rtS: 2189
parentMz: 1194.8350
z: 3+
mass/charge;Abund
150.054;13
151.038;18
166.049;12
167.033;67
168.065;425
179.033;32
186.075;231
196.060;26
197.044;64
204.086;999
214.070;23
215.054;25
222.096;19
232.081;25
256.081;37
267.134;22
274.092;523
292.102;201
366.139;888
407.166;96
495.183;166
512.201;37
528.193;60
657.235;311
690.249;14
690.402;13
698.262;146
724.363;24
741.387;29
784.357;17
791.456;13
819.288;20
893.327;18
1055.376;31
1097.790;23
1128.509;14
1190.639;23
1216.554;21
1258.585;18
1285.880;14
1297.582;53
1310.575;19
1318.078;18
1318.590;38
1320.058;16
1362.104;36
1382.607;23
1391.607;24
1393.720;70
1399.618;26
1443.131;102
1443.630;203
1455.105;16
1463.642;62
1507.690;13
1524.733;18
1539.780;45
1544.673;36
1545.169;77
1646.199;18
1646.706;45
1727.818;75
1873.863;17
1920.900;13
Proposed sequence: WN(+2391.86)VTSLETLK
Estimated probability: 90%
Elemental formula: C146H236N20O82; Share of listed intensity explained: 66%; Bonds covered: 2 of 9; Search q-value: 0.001; Precursor neutral mass: 3581.483 Da; Order not fixed by the main ion series: W1-V3, S5-K10
Peak labels: 168.065 ox HexNAc-2H2O; 186.075 ox HexNAc-H2O; 204.086 ox HexNAc; 274.092 ox NeuAc-H2O; 292.102 ox NeuAc; 366.139 ox HexHexNAc; 512.201 ox HexHexNAcFuc; 528.193 ox Hex2HexNAc; 657.235 ox HexHexNAcNeuAc; 690.402 y6; 791.456 y7; 1190.639 Y0; 1393.720 Y1; 1539.780 Y1+Fuc; 1920.900 Y4

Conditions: The biological source of the sample is Homo sapiens. Recorded for this sample: material: ascites; extract: anti-MSLN affinity-purified shed MSLN, trypsin digest; fraction: fraction 4. Proteins were subjected to digestion with trypsin. The spectra were recorded on Orbitrap Fusion.